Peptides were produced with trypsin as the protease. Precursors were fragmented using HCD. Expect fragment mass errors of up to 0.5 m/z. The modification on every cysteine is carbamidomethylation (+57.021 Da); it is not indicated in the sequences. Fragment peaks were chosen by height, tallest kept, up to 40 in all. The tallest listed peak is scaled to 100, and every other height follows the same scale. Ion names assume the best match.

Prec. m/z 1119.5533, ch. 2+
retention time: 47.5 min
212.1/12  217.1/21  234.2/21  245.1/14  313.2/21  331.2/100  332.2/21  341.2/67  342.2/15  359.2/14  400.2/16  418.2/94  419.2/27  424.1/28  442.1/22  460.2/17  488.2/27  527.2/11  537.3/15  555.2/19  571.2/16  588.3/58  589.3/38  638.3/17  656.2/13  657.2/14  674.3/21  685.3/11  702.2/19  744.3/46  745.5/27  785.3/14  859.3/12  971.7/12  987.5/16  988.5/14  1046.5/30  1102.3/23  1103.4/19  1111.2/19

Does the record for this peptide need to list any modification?
No, nothing to report.

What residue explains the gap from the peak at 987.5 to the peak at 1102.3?
The step is 114.8; aspartate (D) has residue mass 115.0 and matches it.

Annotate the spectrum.
234.2 -> y2 | 331.2 -> y3 | 418.2 -> y4 | 588.3 -> y6 | 744.3 -> y8 | 859.3 -> y9 | 987.5 -> y10 | 1102.3 -> y11 | 245.1 -> b2 | 359.2 -> b4 | 488.2 -> b5 | 702.2 -> b7 | 313.2 -> y3-H2O | 400.2 -> y4-H2O | 341.2 -> b4-H2O | 785.3 -> b8-H2O | 460.2 -> a5 | 674.3 -> a7 | 217.1 -> a2 or y2-NH3 | 571.2 -> b6-H2O or y6-NH3 | 419.2 -> y4 13C | 745.5 -> y8 13C | 1103.4 -> y11 13C

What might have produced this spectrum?
FPGGETLTYGLDQDGVGISPSK
Posterior probability: 0.99
Alternative assignments: none

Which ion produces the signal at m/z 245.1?
That's b2 at m/z 245.1, in other words the first 2 residues (FP), charge 1+.